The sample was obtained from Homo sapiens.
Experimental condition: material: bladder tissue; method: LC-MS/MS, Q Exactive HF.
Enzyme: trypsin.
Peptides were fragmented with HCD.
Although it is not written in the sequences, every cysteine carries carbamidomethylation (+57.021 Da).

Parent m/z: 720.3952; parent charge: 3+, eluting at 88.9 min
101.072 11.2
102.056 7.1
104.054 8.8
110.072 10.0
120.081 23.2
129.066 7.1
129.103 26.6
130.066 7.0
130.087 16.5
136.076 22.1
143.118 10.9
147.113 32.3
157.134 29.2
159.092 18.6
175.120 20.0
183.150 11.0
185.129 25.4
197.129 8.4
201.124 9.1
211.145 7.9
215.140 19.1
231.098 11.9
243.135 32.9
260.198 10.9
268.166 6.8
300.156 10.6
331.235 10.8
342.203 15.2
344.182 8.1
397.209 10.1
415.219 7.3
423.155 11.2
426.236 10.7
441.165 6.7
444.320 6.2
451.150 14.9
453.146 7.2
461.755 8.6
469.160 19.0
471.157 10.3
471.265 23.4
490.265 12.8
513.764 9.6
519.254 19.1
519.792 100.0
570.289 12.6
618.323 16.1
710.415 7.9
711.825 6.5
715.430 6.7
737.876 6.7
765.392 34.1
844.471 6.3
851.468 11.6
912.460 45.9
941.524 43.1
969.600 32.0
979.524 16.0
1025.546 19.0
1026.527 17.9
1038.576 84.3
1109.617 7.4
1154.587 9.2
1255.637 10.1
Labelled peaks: 175.120 -> y(1) +R, 715.430 -> y(5), 844.471 -> y(6) +E, 941.524 -> y(7) +P, 471.265 -> y(7)++, 1038.576 -> y(8) +P, 519.792 -> y(8)++, 1109.617 -> y(9) +A, 185.129 -> b(2) +AL, 570.289 -> b(5) +EQQ, 851.468 -> b(8) +PLA, 979.524 -> b(10) +AG, 157.134 -> a(2), 101.072 -> imm Q, 102.056 -> imm E, 159.092 -> imm W
Possible peptides:
* ALEQQPLAAGAAPPELQWLR [very strong]
Elemental formula: C98H155N27O28
Monoisotopic mass: 2158.1535 Da
Mass error: +4.8 ppm
Intensity explained: 38%
From protein: Pericentrin (PCNT, O95613)
Location: 1904-1923
Species: Homo sapiens
Residues whose order the peaks leave open: A1-L2, E3-Q5, P6-A8, A9-G10, L16-L19